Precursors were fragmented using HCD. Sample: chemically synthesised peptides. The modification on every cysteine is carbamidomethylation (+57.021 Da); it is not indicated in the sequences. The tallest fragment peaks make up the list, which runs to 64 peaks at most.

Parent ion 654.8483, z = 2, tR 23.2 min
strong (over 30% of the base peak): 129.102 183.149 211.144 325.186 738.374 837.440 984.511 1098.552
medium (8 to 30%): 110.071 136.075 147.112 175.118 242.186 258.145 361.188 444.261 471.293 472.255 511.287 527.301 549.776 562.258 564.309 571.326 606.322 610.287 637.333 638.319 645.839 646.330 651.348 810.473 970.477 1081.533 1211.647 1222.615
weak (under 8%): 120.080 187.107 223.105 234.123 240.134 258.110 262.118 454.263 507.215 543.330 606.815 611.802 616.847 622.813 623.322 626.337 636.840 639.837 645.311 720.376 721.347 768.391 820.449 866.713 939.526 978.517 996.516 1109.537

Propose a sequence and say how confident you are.
PINFVSSSSRSK [confident]

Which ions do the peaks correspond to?
y7	738.374
y10	1098.552
a2	183.149
y8	837.440
b3	325.186
y9	984.511
b2	211.144
y1-H2O	129.102
y10(2+)	549.776
b4	472.255
y6	651.348
a4	444.261
p-H2O(2+)	645.839
y10-NH3	1081.533
y1	147.112
y11(2+)	606.322
y11	1211.647
p-NH3(2+)	646.330
int(NFV)	361.188
y5	564.309
b5	571.326
y7-NH3	721.347
int(NF)	262.118
int(NF-CO)	234.123
immonium F	120.080
int(VS)	187.107
a5	543.330

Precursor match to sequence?
Calculated m/z: 654.8490; error: -1.0 ppm.

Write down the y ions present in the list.
y1, y5, y6, y7, y8, y9, y10 and y11.

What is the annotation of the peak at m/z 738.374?
At m/z 738.374 the ion is y7, which denotes the last 7 residues (SSSSRSK), charge 1+.

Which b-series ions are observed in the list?
b2, b3, b4 and b5.